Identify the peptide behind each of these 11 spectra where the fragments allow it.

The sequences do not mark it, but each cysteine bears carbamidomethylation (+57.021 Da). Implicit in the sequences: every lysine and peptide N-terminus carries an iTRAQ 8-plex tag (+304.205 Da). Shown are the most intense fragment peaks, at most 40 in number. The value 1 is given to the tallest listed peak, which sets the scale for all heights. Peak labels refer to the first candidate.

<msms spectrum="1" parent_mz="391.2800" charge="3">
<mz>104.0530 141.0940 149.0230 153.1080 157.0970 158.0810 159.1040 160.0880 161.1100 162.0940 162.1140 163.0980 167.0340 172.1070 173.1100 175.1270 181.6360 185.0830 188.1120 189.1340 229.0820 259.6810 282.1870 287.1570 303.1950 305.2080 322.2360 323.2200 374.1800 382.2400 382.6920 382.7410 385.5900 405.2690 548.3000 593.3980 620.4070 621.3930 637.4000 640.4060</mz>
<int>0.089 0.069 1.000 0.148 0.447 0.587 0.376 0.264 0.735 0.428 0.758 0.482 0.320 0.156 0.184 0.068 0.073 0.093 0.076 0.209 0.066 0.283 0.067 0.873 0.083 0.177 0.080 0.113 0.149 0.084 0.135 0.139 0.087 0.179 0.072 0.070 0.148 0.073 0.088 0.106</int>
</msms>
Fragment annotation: no ion series assigned
Putative peptide: unassigned

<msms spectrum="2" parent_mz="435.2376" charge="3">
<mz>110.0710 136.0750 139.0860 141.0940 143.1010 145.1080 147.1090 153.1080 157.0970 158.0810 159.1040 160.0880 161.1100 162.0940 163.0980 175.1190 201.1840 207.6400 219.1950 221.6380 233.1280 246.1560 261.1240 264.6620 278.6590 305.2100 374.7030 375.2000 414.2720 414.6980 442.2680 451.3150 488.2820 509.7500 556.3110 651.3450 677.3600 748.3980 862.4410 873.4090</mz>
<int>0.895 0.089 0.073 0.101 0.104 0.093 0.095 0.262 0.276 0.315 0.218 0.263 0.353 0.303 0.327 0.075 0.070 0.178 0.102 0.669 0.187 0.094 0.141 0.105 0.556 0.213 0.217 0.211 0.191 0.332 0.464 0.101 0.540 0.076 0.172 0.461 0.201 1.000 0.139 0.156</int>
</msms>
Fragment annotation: imm(H) = 110.0710; imm(Y) = 136.0750; b1^2 = 221.6380; internal PY-CO = 233.1280; y2 = 246.1560; internal PY = 261.1240; b2^2 = 278.6590; tag ion = 305.2100; y6^2 = 374.7030; y3 = 375.2000; a1 = 414.2720; b1 = 442.2680; y4 = 488.2820; b2 = 556.3110; y5 = 651.3450; y6 = 748.3980; y7 = 862.4410
Putative peptide: HNPYIERA (prob. 90%)
Monoisotopic mass: 1302.6987 Da; Protein match: Uncharacterized protein (PHATRDRAFT_38174, B7G553); Residues: 714-721

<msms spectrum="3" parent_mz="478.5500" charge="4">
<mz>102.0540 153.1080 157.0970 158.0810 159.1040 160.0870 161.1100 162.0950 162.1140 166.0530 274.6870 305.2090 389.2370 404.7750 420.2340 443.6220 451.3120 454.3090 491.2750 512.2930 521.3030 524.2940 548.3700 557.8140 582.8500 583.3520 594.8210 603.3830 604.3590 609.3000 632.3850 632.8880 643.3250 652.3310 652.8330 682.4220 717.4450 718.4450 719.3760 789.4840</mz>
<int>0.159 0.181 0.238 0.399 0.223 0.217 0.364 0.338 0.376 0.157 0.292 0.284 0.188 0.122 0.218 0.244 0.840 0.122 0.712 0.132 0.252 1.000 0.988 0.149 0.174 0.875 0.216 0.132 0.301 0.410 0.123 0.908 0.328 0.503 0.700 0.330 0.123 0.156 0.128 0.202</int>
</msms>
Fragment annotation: imm(E) = 102.0540; y2^2 = 274.6870; tag ion = 305.2090; b2^2 = 404.7750; y1 = 451.3120; b3^2 = 454.3090; y2 = 548.3700; b5^2 = 583.3520; b6^2 = 632.8880; b7^2 = 682.4220
Putative peptide: AKVEEVVPK (prob. 60%)

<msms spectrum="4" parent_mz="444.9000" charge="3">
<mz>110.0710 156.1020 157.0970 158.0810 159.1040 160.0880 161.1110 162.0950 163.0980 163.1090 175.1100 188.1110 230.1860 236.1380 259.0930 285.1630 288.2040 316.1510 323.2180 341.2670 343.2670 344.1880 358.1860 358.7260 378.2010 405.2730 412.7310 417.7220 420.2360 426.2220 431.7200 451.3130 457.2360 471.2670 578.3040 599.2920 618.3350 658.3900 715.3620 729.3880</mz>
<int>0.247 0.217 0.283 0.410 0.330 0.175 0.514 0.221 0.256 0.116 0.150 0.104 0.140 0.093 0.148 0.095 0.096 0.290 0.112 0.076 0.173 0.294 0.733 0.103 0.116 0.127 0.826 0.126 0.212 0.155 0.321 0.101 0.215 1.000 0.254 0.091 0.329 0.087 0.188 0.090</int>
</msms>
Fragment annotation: imm(H) = 110.0710; y4^2 = 236.1380; b4^2 = 358.1860; y6^2 = 378.2010; b1 = 420.2360; b5^2 = 431.7200; y8^2 = 457.2360; y4 = 471.2670; b3 = 578.3040; y5 = 618.3350; b4 = 715.3620
Putative peptide: DTGHFPAQR (prob. 30%)

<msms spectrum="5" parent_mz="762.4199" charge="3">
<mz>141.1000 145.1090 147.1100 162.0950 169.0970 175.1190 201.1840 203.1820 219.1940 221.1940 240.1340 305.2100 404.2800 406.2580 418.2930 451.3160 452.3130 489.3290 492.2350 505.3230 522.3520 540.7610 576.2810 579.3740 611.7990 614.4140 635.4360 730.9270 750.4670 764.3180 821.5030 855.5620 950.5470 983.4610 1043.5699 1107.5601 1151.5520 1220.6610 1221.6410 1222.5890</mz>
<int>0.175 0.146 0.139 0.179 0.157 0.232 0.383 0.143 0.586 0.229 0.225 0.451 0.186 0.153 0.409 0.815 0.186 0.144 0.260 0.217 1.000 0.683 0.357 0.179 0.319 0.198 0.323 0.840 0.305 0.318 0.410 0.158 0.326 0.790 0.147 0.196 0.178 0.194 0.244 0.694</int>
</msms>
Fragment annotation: internal PAA = 240.1340; tag ion = 305.2100; b1 = 406.2580; y1 = 451.3160; b2 = 505.3230; y2 = 522.3520; y3 = 635.4360; y4 = 750.4670; y5 = 821.5030; y6 = 950.5470; b6 = 983.4610; b8 = 1151.5520; b9 = 1222.5890
Putative peptide: TVEM[Oxidation]SDPAAIEADLAK (prob. 90%)
Monoisotopic mass: 2284.2082 Da; Protein match: cystathionine gamma-lyase (PTTT1_LOCUS50195, A0A8J9X709); Residues: 126-141

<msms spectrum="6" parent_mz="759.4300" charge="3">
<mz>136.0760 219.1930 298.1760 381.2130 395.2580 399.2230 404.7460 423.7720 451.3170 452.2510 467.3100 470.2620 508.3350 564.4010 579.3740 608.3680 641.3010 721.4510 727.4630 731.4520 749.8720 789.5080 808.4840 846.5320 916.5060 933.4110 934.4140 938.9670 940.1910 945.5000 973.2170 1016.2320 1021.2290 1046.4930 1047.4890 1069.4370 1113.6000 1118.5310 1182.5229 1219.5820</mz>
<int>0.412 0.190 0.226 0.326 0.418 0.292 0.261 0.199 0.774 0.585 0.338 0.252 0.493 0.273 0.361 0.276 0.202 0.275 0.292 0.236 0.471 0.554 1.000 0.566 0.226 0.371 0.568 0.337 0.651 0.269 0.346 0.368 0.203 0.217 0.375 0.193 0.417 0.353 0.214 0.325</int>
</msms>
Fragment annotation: no ion series assigned
Putative peptide: no confident match

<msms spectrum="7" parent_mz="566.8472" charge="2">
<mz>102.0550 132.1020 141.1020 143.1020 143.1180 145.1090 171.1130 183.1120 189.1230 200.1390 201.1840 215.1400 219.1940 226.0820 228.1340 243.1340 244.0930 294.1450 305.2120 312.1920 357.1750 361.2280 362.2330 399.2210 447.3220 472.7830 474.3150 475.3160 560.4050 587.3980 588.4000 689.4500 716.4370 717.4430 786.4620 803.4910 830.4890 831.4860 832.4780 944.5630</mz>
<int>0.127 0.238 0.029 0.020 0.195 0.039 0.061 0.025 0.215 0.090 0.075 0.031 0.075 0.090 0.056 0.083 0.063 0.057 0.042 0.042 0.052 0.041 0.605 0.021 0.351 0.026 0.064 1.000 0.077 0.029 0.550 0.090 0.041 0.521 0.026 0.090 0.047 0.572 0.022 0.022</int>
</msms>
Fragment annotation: imm(E) = 102.0550; y1 = 132.1020; y2-H2O = 171.1130; y2 = 189.1230; internal NL-CO = 200.1390; internal LE-CO = 215.1400; internal EN-H2O = 226.0820; internal NL = 228.1340; internal LE = 243.1340; internal EN = 244.0930; tag ion = 305.2120; internal LEN = 357.1750; b1 = 362.2330; y4-NH3 = 399.2210; a2 = 447.3220; b2 = 475.3160; a3 = 560.4050; b3 = 588.4000; a4 = 689.4500; b4 = 717.4430; a5 = 803.4910; b5 = 831.4860; b6 = 944.5630
Putative peptide: GILENLGL (prob. 95%)
Monoisotopic mass: 1131.6806 Da; Protein match: Protein fucoxanthin chlorophyll a/c protein (Lhcx2, B7FR60); Residues: 196-203

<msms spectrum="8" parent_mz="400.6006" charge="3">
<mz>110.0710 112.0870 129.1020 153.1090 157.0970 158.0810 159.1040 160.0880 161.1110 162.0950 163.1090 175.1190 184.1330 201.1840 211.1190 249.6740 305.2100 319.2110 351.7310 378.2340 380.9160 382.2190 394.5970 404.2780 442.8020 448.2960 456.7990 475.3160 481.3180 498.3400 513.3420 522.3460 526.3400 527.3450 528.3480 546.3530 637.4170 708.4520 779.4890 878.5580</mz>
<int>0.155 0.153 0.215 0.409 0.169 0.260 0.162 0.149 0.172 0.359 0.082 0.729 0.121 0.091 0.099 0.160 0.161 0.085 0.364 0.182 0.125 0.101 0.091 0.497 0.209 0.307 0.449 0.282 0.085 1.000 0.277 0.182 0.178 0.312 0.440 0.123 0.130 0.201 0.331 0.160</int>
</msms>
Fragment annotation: imm(R-NH3) = 112.0870; y1 = 175.1190; y4^2 = 249.6740; tag ion = 305.2100; y5-NH3^2 = 319.2110; b4^2 = 351.7310; parent-H2O^3 = 394.5970; b1 = 404.2780; b6^2 = 456.7990; b2 = 475.3160; y4-NH3 = 481.3180; y4 = 498.3400; b7^2 = 513.3420; b3-H2O = 528.3480; b3 = 546.3530; y5-NH3 = 637.4170; y6-NH3 = 708.4520; y7-NH3 = 779.4890
Putative peptide: VAARPLLR (prob. 85%)
Monoisotopic mass: 1198.7817 Da; Protein match: Uncharacterized protein (PTTT1_LOCUS33967, A0A8J9X5G6); Residues: 539-546

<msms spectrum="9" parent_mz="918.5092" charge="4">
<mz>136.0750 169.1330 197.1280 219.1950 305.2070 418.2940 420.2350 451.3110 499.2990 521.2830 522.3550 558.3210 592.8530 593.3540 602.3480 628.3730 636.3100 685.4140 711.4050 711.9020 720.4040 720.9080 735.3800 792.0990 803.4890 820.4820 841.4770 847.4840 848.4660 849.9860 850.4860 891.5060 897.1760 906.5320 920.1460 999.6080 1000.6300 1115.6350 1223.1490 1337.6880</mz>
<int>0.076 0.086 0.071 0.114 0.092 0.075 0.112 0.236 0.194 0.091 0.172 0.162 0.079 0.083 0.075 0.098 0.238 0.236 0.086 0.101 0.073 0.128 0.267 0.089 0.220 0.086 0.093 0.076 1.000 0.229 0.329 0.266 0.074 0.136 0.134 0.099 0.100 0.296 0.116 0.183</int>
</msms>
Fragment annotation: imm(Y) = 136.0750; b1 = 418.2940; y1 = 451.3110; y2 = 522.3550; y7^2 = 558.3210; y3 = 685.4140; b5 = 803.4890; b7 = 999.6080; y7 = 1115.6350
Putative peptide: LGLNTPVQGATTQILLASGAEESPGLYYAK (prob. 90%)
Monoisotopic mass: 3670.0079 Da; Protein match: Uncharacterized protein (PTTT1_LOCUS16408, A0A8J9X2U7); Residues: 288-317

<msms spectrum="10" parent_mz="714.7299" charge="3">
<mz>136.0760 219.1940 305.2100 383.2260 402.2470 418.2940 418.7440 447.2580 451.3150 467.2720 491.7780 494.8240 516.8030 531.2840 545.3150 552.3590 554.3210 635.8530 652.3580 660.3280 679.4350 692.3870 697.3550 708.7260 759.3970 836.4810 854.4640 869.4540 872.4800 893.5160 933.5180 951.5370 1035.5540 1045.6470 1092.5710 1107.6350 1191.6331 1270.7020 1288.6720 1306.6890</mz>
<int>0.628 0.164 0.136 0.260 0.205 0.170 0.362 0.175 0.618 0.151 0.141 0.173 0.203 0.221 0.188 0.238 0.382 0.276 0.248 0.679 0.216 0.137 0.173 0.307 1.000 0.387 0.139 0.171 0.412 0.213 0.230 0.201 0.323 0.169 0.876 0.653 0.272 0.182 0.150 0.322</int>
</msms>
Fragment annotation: tag ion = 305.2100; b1 = 418.2940; y1 = 451.3150; b7^2 = 545.3150; parent-H2O^3 = 708.7260; b5 = 836.4810; b6 = 933.5180; y7-H2O = 1191.6331; y8-H2O = 1288.6720; y8 = 1306.6890
Putative peptide: IFEAAPRPFENDK (prob. 45%)

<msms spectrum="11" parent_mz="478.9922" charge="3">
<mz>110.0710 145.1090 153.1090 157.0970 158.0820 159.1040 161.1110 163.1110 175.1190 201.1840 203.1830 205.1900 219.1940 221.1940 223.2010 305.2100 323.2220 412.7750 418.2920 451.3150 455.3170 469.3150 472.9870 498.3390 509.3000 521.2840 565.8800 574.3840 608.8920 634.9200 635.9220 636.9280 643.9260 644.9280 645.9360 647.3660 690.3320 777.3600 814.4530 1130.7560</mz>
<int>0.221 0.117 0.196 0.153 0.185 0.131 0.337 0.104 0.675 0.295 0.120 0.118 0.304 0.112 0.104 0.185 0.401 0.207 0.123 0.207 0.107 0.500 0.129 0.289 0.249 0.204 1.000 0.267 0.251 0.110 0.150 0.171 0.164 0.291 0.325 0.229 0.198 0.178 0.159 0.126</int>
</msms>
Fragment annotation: y1 = 175.1190; tag ion = 305.2100; b2^2 = 412.7750; b3^2 = 469.3150; parent-H2O^3 = 472.9870; y4 = 498.3390; b5^2 = 574.3840
Putative peptide: SKLPLLR (prob. 45%)

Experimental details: In terms of species, the sample is from Phaeodactylum tricornutum. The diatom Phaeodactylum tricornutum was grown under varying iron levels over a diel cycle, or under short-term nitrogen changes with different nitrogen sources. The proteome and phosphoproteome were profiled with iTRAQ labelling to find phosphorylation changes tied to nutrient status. Trypsin digestion, iTRAQ 8-plex labelling, fractionation, IMAC phosphopeptide enrichment for phospho runs, LC-MS/MS on LTQ Orbitrap Velos or Velos Pro. enzyme=trypsin. The mass spectrometer was LTQ Orbitrap Velos.